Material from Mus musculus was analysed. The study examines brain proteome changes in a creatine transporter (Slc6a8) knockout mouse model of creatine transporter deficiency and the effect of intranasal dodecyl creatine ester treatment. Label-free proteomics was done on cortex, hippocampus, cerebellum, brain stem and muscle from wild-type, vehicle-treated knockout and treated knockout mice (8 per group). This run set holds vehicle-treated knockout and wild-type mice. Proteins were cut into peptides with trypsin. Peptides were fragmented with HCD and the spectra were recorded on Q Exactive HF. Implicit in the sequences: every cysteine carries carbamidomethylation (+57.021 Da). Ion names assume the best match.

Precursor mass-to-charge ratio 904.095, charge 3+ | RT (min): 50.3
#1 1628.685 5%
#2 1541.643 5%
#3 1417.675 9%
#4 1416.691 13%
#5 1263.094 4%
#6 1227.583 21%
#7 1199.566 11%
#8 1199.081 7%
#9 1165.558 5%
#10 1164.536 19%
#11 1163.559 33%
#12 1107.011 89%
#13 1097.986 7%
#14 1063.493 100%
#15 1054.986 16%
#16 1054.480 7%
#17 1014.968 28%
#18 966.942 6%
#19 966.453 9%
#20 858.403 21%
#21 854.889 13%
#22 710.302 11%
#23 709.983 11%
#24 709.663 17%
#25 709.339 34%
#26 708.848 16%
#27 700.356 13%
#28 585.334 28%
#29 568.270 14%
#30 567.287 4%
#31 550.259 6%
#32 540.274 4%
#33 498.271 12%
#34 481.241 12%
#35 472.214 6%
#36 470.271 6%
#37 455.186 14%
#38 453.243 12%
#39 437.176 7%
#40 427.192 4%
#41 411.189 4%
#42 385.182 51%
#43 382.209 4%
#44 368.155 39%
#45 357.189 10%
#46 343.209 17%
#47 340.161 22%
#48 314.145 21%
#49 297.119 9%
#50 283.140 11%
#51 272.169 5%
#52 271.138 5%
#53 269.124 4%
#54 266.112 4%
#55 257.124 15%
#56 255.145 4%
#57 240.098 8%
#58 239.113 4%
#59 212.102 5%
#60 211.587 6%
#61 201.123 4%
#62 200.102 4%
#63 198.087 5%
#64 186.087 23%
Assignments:
272.169: y2
343.209: y3
585.334: y5
700.356: y6
1416.691: y12
708.848: y12++
858.403: y15++
966.453: y17++
1014.968: y18++
1107.011: y20++
1163.559: y21++
1199.081: y22++
1227.583: y23++
1263.094: y24++
186.087: b2
257.124: b3
314.145: b4
385.182: b5
498.271: b6
255.145: y2-NH3
1054.986: y19-NH3++
239.113: b3-H2O
240.098: b3-NH3
297.119: b4-NH3
368.155: b5-NH3
481.241: b6-NH3
567.287: b7-H2O
568.270: b7-NH3
1054.480: b21-H2O++
357.189: a5
470.271: a6
200.102: int. AAG
201.123: int. IS
271.138: int. AAGA
411.189: int. PPSE
Match: NAAGAISPPSEPSDAITCRDDLEAPR (0.99)
Modifications: only the fixed ones; Molecular formula: C111H180N34O43S; Bonds covered: 13 of 25; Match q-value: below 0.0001; Precursor neutral mass: 2709.263 Da